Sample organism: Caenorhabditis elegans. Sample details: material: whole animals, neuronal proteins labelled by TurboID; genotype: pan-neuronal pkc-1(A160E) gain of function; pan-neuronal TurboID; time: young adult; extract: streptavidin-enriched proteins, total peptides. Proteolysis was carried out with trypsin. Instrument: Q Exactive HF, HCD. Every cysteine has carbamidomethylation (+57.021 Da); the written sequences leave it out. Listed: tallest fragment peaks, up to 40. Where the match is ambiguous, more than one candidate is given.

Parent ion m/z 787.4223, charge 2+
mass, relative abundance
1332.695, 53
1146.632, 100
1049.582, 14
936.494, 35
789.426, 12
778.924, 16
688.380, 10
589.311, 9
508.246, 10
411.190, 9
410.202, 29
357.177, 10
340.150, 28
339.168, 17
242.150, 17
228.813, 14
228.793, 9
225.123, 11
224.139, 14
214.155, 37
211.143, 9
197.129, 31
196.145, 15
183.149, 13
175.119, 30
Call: QLDAPLFTVWLDR, firm, 99%
Precursor mass error: +0.0 ppm | Intensity explained: 84% | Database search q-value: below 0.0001 | Protein match: Aspartic protease 1 (asp-1, G5EEI4) | Residues: 205-217 | Protein's organism: Caenorhabditis elegans | Order taken from the database: Q1-L2, W10-D12
Assignments:
- y1, 175.12
- internal PL-CO, 183.15
- internal PL, 211.14
- a2, 214.16
- b2-H2O, 224.14
- b2-NH3, 225.12
- b2, 242.15
- b3-H2O, 339.17
- b3-NH3, 340.15
- b3, 357.18
- b4-H2O, 410.20
- b4-NH3, 411.19
- b5-NH3, 508.25
- y4, 589.31
- y5, 688.38
- y6, 789.43
- y7, 936.49
- y8, 1049.58
- y9, 1146.63
- y11, 1332.70